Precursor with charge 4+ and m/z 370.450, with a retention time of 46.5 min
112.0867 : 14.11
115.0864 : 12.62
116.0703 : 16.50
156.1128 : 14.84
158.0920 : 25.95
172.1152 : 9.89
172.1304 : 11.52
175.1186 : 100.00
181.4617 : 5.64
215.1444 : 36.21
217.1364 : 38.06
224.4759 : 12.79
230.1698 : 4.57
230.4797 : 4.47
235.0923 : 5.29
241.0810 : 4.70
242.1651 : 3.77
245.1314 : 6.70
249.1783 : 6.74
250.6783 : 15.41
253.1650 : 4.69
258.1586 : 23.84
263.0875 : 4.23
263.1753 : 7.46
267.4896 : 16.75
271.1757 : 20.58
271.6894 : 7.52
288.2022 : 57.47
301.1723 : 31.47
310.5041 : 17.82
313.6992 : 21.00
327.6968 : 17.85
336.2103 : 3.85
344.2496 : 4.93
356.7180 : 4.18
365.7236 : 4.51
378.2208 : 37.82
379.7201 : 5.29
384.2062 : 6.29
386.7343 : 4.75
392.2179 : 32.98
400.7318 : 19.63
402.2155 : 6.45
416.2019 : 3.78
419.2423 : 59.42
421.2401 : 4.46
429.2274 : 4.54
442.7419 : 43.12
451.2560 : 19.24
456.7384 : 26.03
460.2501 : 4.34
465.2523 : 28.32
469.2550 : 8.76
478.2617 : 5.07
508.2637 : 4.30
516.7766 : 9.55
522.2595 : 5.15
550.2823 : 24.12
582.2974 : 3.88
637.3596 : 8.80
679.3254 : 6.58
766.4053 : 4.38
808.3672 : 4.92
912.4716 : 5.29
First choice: (tmt)-RREEEMMIR
How sure: very high
Competing matches: -
Monoisotopic mass: 1477.7696 Da
Bond coverage: 7 of 8
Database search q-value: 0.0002
Organism: Homo sapiens
Annotation:
mz,ion
175.1186,y1
288.2022,y2
419.2423,y3
550.2823,y4
679.3254,y5
808.3672,y6
271.6894,b2^2+
181.4617,b2^3+
336.2103,b3^2+
224.4759,b3^3+
400.7318,b4^2+
267.4896,b4^3+
465.2523,b5^2+
310.5041,b5^3+
158.0920,y1-NH3
271.1757,y2-NH3
402.2155,y3-NH3
263.1753,b2-NH3^2+
327.6968,b3-NH3^2+
392.2179,b4-NH3^2+
912.4716,b5-NH3
456.7384,b5-NH3^2+
522.2595,b6-NH3^2+
217.1364,internal MI-CO
235.0923,internal MM-CO
245.1314,internal MI
263.0875,internal MM
112.0867,immonium R-NH3
230.1698,whole tag

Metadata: The sample is from Homo sapiens. Recorded for this sample: strain: KKU-100; material: biliary tract cancer cells; extract: whole proteome. Protein cleavage by trypsin. Run on Q Exactive.